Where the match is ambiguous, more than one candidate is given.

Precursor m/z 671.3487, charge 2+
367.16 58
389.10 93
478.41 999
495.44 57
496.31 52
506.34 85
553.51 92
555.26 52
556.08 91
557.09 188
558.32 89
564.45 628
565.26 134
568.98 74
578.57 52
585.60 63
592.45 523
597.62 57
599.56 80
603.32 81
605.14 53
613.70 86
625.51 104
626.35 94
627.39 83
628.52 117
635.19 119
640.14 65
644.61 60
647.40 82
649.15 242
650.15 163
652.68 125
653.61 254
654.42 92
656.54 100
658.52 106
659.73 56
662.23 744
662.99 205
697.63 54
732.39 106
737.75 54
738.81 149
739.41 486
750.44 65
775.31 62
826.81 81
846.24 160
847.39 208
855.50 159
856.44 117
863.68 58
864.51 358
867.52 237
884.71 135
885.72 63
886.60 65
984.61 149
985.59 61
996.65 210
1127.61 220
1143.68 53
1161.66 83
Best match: TIMEQFNPSLR[Label:13C(6)] - 99%
Modifications: a heavy SILAC label on R11
Molecular formula: C52[13C]6H94N16O18S
Calculated monoisotopic mass: 1340.6854 Da
Error: -1.9 ppm
Bonds covered: 7 of 10
Measured neutral mass: 1340.683 Da
Order not shown by the fragments: T1-I2, P8-L10
Fragment ions: y4 = 478.41 | p-H2O 2+ = 662.23 | y9 2+ = 564.45 | y5 = 592.45 | y6 = 739.41 | b7 = 864.51 | y7 = 867.52 | y9 = 1127.61 | y8 = 996.65 | b7-NH3 = 847.39 | b6-H2O = 732.39 | b10 = 1161.66 | b5 = 603.32 | b6 = 750.44 | b10-H2O = 1143.68

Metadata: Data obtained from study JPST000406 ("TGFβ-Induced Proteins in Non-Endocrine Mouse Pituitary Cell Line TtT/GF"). Origin (species): Mus musculus. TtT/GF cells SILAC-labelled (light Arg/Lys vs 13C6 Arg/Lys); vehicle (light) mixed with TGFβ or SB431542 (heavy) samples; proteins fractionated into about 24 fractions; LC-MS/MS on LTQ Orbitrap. Sample details: strain: TtT/GF; material: cultured cells; silac mix: vehicle (light) and SB431542 TGFβ receptor I inhibitor (heavy); fraction: fraction 24. The sample was digested using trypsin. The mass spectrometer used for acquisition was LTQ Orbitrap. Fragment masses are of low resolution, good to about 0.5 m/z.